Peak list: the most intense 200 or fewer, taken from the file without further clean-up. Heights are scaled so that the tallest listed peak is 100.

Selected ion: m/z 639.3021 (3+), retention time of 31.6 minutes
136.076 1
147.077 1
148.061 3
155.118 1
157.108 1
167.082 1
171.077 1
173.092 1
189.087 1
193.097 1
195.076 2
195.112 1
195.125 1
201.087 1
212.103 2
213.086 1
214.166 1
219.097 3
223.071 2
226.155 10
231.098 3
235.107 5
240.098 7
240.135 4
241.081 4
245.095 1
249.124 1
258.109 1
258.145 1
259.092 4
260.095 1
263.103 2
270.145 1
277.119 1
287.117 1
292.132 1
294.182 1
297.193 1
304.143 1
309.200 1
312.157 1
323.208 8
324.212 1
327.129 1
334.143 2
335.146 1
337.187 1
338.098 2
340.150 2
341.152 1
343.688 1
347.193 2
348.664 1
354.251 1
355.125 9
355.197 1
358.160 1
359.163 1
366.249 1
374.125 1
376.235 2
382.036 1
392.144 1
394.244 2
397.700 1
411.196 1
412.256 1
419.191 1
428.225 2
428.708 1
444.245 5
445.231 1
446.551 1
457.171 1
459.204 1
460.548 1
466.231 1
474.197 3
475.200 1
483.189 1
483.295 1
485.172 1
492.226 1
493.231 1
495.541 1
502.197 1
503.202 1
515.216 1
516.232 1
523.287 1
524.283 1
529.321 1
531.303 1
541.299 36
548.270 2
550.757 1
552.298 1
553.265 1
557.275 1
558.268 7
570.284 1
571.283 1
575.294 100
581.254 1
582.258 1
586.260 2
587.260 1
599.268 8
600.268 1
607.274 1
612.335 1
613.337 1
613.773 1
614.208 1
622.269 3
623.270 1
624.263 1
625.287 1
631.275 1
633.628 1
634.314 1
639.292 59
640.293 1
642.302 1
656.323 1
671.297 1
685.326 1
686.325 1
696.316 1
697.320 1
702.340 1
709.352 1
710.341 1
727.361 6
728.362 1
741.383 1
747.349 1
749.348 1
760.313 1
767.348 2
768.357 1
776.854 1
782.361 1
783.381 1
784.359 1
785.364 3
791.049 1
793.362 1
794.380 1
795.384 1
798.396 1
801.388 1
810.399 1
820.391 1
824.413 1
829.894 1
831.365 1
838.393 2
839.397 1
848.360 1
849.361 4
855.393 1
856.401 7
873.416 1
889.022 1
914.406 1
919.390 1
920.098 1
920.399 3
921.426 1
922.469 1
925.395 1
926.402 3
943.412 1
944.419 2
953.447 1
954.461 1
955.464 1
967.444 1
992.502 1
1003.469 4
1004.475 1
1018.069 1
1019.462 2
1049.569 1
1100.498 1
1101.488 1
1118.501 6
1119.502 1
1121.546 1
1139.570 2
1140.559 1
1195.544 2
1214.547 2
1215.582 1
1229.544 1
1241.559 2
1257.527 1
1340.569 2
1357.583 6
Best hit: EQDFEKPKEEDPPKAE
Certainty: probable, 90%
Runners-up: -
Modified residues: none
Monoisotopic mass: 1914.8847 Da
Intensity explained: 24%
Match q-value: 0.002
From protein: Enamelin (ENAM, Q9NRM1)
Protein positions: 221-236
Taxon: Homo sapiens
Residues whose order the peaks leave open: E1-Q2, D3-K6, P7-K8
Peak identities: y1 148.061, y2 219.097, y3 347.193, y4 444.245, y5 541.299, y6 656.323, y7 785.364, y8 914.406, y10++ 570.284, y14++ 829.894, b2 258.109, y2-H2O 201.087, y5-H2O 523.287, y10-H2O 1121.546, b2-H2O 240.098, b2-NH3 241.081, b3-H2O 355.125, b4-H2O 502.197, b6-NH3 760.313, b11-H2O 1357.583, parent-NH3+++ 633.628, internal PKA 297.193, internal PPK 323.208, internal EKP-H2O 337.187, internal KPK 354.251, internal EKP 355.197, internal DFE 392.144, internal PPKA 394.244, internal EKPK 483.295, internal PKEED 599.268, internal PKEEDP 696.316, internal PPK isotope 324.212, b4-H2O isotope 503.202, internal PKEED isotope 600.268, internal PKEEDP isotope 697.320

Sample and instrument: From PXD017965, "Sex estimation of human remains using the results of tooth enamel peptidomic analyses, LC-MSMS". Sample origin: Homo sapiens. Recorded for this sample: material: tooth enamel (archaeological remains). The analysis was done without digesting the sample with a protease. Data were collected on Q Exactive.